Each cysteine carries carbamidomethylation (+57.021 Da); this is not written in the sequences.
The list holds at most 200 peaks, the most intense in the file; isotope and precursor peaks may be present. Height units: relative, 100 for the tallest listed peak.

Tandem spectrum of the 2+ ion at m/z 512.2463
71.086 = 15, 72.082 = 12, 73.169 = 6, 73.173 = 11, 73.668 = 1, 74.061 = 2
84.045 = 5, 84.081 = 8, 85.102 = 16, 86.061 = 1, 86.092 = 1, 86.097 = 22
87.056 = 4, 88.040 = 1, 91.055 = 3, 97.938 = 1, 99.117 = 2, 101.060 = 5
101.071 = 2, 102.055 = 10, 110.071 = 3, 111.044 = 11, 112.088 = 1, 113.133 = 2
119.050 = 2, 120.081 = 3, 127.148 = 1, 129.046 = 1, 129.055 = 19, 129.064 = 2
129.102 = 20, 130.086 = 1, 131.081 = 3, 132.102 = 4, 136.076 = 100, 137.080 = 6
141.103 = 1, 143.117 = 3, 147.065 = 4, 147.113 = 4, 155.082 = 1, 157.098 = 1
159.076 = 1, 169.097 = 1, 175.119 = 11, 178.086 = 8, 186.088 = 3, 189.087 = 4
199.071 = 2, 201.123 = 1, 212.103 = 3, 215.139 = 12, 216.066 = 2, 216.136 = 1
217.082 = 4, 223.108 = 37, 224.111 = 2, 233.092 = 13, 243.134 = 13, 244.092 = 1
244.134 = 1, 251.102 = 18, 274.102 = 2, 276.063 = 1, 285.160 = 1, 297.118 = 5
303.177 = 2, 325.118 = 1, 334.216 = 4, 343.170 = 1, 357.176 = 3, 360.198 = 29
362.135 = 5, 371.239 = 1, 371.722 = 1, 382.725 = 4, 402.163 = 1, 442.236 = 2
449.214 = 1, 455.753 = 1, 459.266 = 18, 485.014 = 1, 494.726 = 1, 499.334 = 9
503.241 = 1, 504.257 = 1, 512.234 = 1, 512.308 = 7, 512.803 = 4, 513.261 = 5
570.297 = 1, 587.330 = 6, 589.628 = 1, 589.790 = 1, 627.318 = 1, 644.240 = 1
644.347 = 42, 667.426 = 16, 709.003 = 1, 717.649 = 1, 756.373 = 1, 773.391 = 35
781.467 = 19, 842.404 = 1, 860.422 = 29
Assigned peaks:
175.119,y1 +R
303.177,y2 +Q
360.198,y3 +G
459.266,y4 +V
587.330,y5 +Q
644.347,y6 +G
773.391,y7 +E
860.422,y8 +S
251.102,b2 +YS
343.170,y3-NH3
442.236,y4-NH3
570.297,y5-NH3
627.318,y6-NH3
842.404,y8-H2O
233.092,b2-H2O
362.135,b3-H2O
223.108,a2
503.241,precursor-H2O++
129.102,int VG-CO
157.098,int VG
186.088,int GQ
189.087,int SE-CO
199.071,int SE-H2O
217.082,int SE
274.102,int SEG
402.163,int SEGQ
72.082,immonium V
84.045,immonium E-H2O
101.071,immonium Q
102.055,immonium E
112.088,immonium R-NH3
136.076,immonium Y
137.080,immonium Y isotope
224.111,a2 isotope
Sequence: YSEGQVGQR [0.99]
Modified residues: none
Monoisotopic mass: 1022.4781 Da
Share of listed intensity explained: 58%
Cleavages seen: 8 of 8
Protein: Serine hydroxymethyltransferase (NEMVEDRAFT_v1g129467, A7SS63)
Location: 63-71
Taxon: Nematostella vectensis
Residues whose order the peaks leave open: none

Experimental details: The sample comes from Nematostella vectensis. Protein digestion was performed with trypsin. Run on Q Exactive. Fragment peaks have been charge-reduced to 1+ wherever their charge could be determined.